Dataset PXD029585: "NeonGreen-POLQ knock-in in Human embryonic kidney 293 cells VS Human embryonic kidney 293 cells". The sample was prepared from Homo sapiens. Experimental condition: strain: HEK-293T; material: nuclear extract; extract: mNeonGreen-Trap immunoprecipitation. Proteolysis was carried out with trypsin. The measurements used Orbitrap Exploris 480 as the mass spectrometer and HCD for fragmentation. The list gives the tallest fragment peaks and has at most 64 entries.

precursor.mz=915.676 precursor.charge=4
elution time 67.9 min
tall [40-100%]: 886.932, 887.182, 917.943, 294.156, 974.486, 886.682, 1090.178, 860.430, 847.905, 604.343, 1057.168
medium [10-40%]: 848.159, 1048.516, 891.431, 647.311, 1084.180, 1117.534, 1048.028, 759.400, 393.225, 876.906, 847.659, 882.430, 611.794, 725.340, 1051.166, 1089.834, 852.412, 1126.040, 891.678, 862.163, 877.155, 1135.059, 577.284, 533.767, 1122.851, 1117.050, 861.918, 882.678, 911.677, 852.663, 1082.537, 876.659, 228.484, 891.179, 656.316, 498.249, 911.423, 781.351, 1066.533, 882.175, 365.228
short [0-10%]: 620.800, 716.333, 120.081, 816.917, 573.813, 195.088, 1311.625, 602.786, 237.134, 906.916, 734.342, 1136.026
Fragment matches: {"604.343": "y6", "573.813": "y11^2", "759.400": "y14^2 +ELE", "816.917": "y15^2 +D", "860.430": "y16^2 +S", "917.943": "y17^2 +D", "974.486": "y18^2 +L", "1048.028": "y19^2 +F", "1089.834": "y30^3", "1122.851": "y31^3 +V", "876.659": "y32^4 +H", "294.156": "b3 +VGH", "393.225": "b4 +V", "498.249": "b9^2", "1066.533": "b10 +A", "533.767": "b10^2", "577.284": "b11^2 +S", "620.800": "b12^2 +S", "1311.625": "b13 +A", "656.316": "b13^2", "1082.537": "y20-H3PO4^2", "1126.040": "y21-H3PO4^2", "1048.516": "b10-H2O", "611.794": "b12-H2O^2", "647.311": "b13-H2O^2", "734.342": "b15-H3PO4^2", "365.228": "a4", "891.179": "p-H3PO4^4", "911.423": "p-NH3^4", "195.088": "GH internal", "237.134": "HV internal", "120.081": "imm F", "876.906": "y32^4 M+1", "877.155": "y32^4 M+2", "891.431": "p-H3PO4^4 M+1", "891.678": "p-H3PO4^4 M+2", "911.677": "p-NH3^4 M+1", "1090.178": "y30^3 M+1"}
ID: VGHVTERTDASSASS[+79.9663]FLDSDELERTGIDLGTTGR (moderate, 75%); VGHVTERTDASSAS[+79.9663]SFLDSDELERTGIDLGTTGR (very low, 20%)
The peaks do not settle the modification site.
From protein: RNA-binding protein 39 (RBM39, Q14498)
Residues: 323-356
Protein's organism: Homo sapiens
Precursor neutral mass: 3658.675 Da